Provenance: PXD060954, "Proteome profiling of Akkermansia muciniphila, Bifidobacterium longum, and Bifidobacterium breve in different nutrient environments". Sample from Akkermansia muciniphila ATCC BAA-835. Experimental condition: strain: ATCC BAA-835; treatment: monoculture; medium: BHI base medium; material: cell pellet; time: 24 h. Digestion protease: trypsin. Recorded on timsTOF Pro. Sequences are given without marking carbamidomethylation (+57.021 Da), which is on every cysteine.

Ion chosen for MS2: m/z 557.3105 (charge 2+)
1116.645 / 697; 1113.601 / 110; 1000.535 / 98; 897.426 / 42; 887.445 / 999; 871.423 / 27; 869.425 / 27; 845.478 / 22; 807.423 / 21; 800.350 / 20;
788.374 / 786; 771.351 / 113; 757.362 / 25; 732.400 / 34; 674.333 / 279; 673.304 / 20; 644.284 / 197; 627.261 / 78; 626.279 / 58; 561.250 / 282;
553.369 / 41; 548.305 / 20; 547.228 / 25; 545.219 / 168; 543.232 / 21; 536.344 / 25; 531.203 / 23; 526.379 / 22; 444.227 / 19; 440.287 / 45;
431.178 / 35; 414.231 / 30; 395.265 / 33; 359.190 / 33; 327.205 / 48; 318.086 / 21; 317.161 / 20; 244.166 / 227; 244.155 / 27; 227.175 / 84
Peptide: LIVNLSDDPK (confidence 99%)
Molecular formula: C49H84N12O17
Precursor mass error: -1.2 ppm
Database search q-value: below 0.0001
Protein: Uncharacterized protein (Amuc_1828, B2UN35)
Protein's organism: Akkermansia muciniphila
Labelled peaks:
1116.645 / 697 "?"; 1113.601 / 110 "?"; 1000.535 / 98 "y(9)"; 897.426 / 42 "?"; 887.445 / 999 "y(8)"; 871.423 / 27 "?"; 869.425 / 27 "y(8)-H2O"; 845.478 / 22 "?"; 807.423 / 21 "?"; 800.350 / 20 "?";
788.374 / 786 "y(7)"; 771.351 / 113 "y(7)-NH3"; 757.362 / 25 "?"; 732.400 / 34 "?"; 674.333 / 279 "y(6)"; 673.304 / 20 "?"; 644.284 / 197 "?"; 627.261 / 78 "?"; 626.279 / 58 "?"; 561.250 / 282 "y(5)";
553.369 / 41 "b(5)"; 548.305 / 20 "p-H2O++"; 547.228 / 25 "?"; 545.219 / 168 "?"; 543.232 / 21 "y(5)-H2O"; 536.344 / 25 "b(5)-NH3"; 531.203 / 23 "?"; 526.379 / 22 "?"; 444.227 / 19 "y(8)++"; 440.287 / 45 "b(4)";
431.178 / 35 "int LSDD"; 414.231 / 30 "int VNLS"; 395.265 / 33 "?"; 359.190 / 33 "y(3)"; 327.205 / 48 "?"; 318.086 / 21 "?"; 317.161 / 20 "?"; 244.166 / 227 "y(2)"; 244.155 / 27 "?"; 227.175 / 84 "b(2)"